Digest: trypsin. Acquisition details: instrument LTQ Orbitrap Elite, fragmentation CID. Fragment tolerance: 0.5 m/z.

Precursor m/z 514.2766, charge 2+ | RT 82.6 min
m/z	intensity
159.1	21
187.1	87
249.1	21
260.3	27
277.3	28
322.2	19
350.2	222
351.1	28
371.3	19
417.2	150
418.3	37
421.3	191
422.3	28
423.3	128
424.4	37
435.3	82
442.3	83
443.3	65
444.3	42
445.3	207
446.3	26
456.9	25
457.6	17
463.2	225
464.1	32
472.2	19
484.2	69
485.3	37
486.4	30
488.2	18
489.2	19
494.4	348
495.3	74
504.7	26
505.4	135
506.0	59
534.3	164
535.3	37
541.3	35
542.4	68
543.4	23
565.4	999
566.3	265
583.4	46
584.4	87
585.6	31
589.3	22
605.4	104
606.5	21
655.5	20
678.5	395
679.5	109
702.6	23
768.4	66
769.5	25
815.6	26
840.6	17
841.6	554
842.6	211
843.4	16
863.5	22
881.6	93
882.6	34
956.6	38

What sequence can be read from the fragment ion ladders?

Since the precursor at m/z 514.2766 has charge 2+, its neutral mass is 1026.539 Da.

Reading from the C-terminal end, the y series starts at water plus a proton (19.018):
y2 260.3: +241.3 = a gap that fits K/Q + L/I (order open)
y3 423.3: +163.0 = Y
y4 494.4: +71.1 = A
y5 565.4: +71.0 = A
y6 678.5: +113.1 = L/I
y7 841.6: +163.1 = Y
y8 956.6: +115.0 = D
The whole peptide (MH+) lies 70.9 above the last y ion, matching A

The b series goes from the N-terminus, and its starting value is a proton (1.007):
b(n) 187.1: +186.1 = a gap that fits W, or A + D, or E + G, or S + V (order open)
b(n) 350.2: +163.1 = Y
b(n) 463.2: +113.0 = L/I
b(n) 534.3: +71.1 = A
b(n) 605.4: +71.1 = A
b(n) 768.4: +163.0 = Y
b(n) 881.6: +113.2 = L/I
MH+ minus water minus the last b ion: 127.9 = K/Q

Answer: the peptide is ADYLAAYLK, with calculated mass 1026.539 Da. The masses do not tell L from I or K from Q, so that choice is not read from the ladders.

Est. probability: 0.99
Fragment annotation:
260.3 → y2
423.3 → y3
494.4 → y4
565.4 → y5
678.5 → y6
841.6 → y7
421.3 → y7²⁺
956.6 → y8
187.1 → b2
350.2 → b3
463.2 → b4
534.3 → b5
605.4 → b6
768.4 → b7
881.6 → b8
445.3 → b4-H2O
863.5 → b8-H2O
159.1 → a2
322.2 → a3
435.3 → a4
505.4 → p-H2O²⁺
351.1 → b3 isotope
424.4 → y3 isotope
446.3 → b4-H2O isotope
464.1 → b4 isotope
495.3 → y4 isotope
535.3 → b5 isotope
566.3 → y5 isotope
606.5 → b6 isotope
679.5 → y6 isotope
769.5 → b7 isotope
842.6 → y7 isotope
882.6 → b8 isotope